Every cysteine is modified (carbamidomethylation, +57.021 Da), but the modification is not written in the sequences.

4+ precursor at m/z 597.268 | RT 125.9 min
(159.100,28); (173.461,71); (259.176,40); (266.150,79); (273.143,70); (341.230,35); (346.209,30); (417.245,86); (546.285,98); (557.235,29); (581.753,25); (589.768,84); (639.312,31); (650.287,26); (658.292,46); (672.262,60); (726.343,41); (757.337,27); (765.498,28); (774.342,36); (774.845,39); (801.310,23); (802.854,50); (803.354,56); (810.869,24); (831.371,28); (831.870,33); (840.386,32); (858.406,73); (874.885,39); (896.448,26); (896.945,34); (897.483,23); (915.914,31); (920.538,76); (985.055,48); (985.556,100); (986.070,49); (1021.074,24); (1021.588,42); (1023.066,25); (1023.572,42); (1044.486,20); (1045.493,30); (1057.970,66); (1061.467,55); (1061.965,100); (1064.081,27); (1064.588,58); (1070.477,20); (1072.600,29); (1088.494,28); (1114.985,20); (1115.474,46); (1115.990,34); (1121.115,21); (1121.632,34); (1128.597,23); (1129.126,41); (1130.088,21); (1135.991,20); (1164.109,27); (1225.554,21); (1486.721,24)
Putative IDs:
1. TFFPESGGFTHIFTEDM(+15.99)HNR [high, 99%]
Modifications: oxidation on M17; Chemical formula: C107H148N28O33S; Monoisotopic mass: 2385.0484 Da; From protein: Plexin-C1 (Plxnc1, Q9QZC2); Location: 1031-1050; Species: Mus musculus; Observed mass: 2385.043 Da; Residues the ladder does not order: T1-F2, F3-E5, F9-T10, I12-T14, M17-H18
Marked peaks: 159.10 z(1)+, 266.15 c(2)+, 273.14 z(2)+, 557.24 z(4)+, 581.75 z(9)++, 639.31 c(5)+, 650.29 z(10)++, 672.26 z(5)+, 726.34 c(6)+, 774.34 z(12)++, 774.85 z(12)++ M+1, 801.31 z(6)+, 802.85 z(13)++, 803.35 z(13)++ M+1, 831.37 z(14)++, 831.87 z(14)++ M+1, 840.39 c(8)+, 858.41 c(15)++, 874.89 z(15)++, 915.91 c(16)++, 1057.97 c(18)++, 1061.47 z(18)++, 1061.97 z(18)++ M+1, 1088.49 c(10)+, 1114.99 c(19)++, 1225.55 c(11)+

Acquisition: The sample derives from Mus musculus. Recorded for this sample: run type: fraction series; strain: C57BL/6; material: hippocampus; extract: synaptosome fraction; treatment: DSSO cross-linking; fraction: SCX fraction 18. Digest: trypsin. Acquisition details: instrument LTQ Orbitrap Elite, fragmentation ETD.